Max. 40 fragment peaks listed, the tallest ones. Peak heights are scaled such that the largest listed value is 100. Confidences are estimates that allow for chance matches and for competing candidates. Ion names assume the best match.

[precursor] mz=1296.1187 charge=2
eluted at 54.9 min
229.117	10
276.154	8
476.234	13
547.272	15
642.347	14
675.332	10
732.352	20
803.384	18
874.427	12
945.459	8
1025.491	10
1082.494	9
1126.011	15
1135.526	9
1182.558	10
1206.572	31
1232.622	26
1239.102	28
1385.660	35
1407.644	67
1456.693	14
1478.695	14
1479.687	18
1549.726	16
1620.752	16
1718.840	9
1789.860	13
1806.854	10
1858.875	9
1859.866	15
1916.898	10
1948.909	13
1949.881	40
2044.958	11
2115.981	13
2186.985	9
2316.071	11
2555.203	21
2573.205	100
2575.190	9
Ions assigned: none
Best candidate: no confident match
Neutral mass: 2590.223 Da

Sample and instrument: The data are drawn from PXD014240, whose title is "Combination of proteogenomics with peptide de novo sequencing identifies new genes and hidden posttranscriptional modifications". Organism of origin: Sordaria macrospora. Experimental condition: strain: R19027 (wild type); genotype: wild type; genome: PRJNA391581; material: mycelium; time: 7 days; medium: BMM liquid medium; method: trypsin digestion, pH 8. Digest: trypsin.